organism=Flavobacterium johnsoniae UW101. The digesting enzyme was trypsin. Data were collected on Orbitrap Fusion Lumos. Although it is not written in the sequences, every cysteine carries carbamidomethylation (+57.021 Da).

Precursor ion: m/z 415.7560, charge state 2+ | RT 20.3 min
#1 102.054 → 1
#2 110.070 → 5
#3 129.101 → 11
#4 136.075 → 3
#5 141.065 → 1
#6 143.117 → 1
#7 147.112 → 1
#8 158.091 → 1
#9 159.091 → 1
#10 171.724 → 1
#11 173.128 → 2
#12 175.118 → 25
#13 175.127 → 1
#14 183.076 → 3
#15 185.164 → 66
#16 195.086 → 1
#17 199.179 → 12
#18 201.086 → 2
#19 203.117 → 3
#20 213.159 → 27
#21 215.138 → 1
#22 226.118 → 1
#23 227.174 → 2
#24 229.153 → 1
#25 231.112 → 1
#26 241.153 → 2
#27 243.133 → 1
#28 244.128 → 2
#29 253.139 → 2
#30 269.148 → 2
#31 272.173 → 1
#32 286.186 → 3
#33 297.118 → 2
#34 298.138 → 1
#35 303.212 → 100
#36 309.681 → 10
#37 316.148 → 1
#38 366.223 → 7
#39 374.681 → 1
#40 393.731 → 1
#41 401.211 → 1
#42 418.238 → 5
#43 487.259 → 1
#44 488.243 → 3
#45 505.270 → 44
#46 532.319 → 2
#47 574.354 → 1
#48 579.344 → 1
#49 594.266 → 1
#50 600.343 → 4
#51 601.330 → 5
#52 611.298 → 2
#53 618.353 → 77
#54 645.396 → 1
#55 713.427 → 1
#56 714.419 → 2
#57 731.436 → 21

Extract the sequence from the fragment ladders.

The precursor at m/z 415.7560 with charge 2+ has a neutral mass of 829.497 Da.

y ions, from the C-terminus, starting at water plus a proton (19.018):
y1 175.118: +156.100 = R
y2 303.212: +128.094 = K
y3 418.238: +115.026 = D
y4 505.270: +87.032 = S
y5 618.353: +113.083 = L/I
y6 731.436: +113.083 = L/I
MH+ - last y ion: 99.07 = V

The match is the peptide VLISDKR. Its calculated mass is 829.502 Da. Caveat: nothing in these steps tells L from I.

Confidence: 99%
What each peak is:
y1: 175.118
y2: 303.212
y3: 418.238
y4: 505.270
y4++: 253.139
y5: 618.353
y5++: 309.681
y6: 731.436
y6++: 366.223
b2: 213.159
y1-NH3: 158.091
y2-NH3: 286.186
y3-NH3: 401.211
y4-H2O: 487.259
y4-NH3: 488.243
y5-H2O: 600.343
y5-NH3: 601.330
y6-H2O: 713.427
a2: 185.164
LI-CO internal: 199.179
LI internal: 227.174
DK internal: 244.128
ISD-H2O internal: 298.138
ISD internal: 316.148